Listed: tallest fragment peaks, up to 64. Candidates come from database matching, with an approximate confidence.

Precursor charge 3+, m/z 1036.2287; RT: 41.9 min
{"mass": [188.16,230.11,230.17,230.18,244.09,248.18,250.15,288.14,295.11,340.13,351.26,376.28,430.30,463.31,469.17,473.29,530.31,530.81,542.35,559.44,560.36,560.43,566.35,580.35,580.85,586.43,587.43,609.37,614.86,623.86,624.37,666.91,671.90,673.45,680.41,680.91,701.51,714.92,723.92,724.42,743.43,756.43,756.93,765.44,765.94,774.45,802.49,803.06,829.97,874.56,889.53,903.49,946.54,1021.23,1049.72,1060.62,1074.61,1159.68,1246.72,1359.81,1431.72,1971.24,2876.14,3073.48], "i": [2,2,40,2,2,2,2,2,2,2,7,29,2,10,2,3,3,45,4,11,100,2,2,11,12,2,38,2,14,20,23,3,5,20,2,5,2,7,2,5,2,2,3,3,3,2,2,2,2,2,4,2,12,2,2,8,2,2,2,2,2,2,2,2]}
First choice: [+229.1629]-K[+229.1629]PW[+3.9949]ADVSLSTQGGNEQGSELPSK[+229.1629] (prob. 90%)
Mods: a TMT 6/10/11-plex tag on the N-terminus, a TMT 6/10/11-plex tag on K1, oxidation to kynurenine on W3 and a TMT 6/10/11-plex tag on K23 | Calculated mass: 3105.6551 Da | Precursor mass error: +3.0 ppm | Share of listed intensity explained: 87% | Cleavages seen: 17 of 22 | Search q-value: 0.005 | Organism: Mus musculus | Observed mass: 3105.664 Da | Residues whose order the peaks leave open: P2-W3, A4-D5, G12-E15
Fragment annotation:
* 230.11 = internal TQ
* 230.17 = tag ion
* 244.09 = internal NE
* 288.14 = internal PW[+3.9949]
* 376.28 = y1+
* 463.31 = y2+
* 530.81 = b5++
* 542.35 = y3-H2O+
* 559.44 = a1+
* 560.36 = y3+
* 580.35 = b6++
* 580.85 = b6++ M+1
* 587.43 = b1+
* 614.86 = b7-H2O++
* 623.86 = b7++
* 624.37 = b7++ M+1
* 671.90 = b8-NH3++
* 673.45 = y4+
* 680.41 = b8++
* 714.92 = b9-H2O++
* 723.92 = b9++
* 765.44 = b10-H2O++
* 765.94 = b10-H2O++ M+1
* 774.45 = b10++
* 802.49 = y5+
* 829.97 = b11-NH3++
* 874.56 = b3+
* 889.53 = y6+
* 946.54 = y7+
* 1060.62 = b5+
* 1074.61 = y8+
* 1159.68 = b6+
* 1246.72 = b7+
* 1359.81 = b8+
* 1431.72 = y12+

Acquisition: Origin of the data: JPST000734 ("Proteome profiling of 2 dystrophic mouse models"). The sample under study is from Mus musculus. The sample: strain: C57BL/6 background; material: tibialis anterior muscle; health: mixed: healthy and Duchenne muscular dystrophy models; time: 80 weeks of age; multiplexed genotypes: wild type, mdx, mdx52 (3 mice each); fraction: IEF fraction 62. Protein cleavage by trypsin. Instrument: Q Exactive (fragmentation by HCD).